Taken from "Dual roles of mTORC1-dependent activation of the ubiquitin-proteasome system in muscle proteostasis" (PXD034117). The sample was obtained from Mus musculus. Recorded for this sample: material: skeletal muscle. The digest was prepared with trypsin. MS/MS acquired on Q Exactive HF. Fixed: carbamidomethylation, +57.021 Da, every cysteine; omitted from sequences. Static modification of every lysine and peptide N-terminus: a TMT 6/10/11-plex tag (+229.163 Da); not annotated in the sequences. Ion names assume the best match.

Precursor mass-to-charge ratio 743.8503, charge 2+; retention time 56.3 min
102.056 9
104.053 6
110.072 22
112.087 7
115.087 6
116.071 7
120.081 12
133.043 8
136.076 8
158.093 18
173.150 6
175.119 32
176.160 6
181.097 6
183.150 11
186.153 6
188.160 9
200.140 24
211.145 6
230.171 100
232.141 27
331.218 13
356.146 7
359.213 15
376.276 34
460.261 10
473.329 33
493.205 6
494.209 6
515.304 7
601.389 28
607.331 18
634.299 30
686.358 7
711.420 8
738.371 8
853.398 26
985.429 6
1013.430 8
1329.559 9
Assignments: 175.119: y1, 232.141: y2, 634.299: y5, 359.213: b1, 460.261: b2, 607.331: b3, 738.371: b4, 853.398: b5, 1013.430: b6, 158.093: y1-NH3, 331.218: a1, 985.429: a6, 102.056: immonium E, 104.053: immonium M, 112.087: immonium R-NH3, 120.081: immonium F, 133.043: immonium C(cam), 230.171: cleaved tag
Potential peptides:
* ETFMDCLEGR	99%
Mods: only the fixed ones
Monoisotopic mass: 1485.6795 Da
Mass error: +4.4 ppm
Protein: Prothrombin (F2, P19221)
Protein positions: 99-108
Observed mass: 1485.686 Da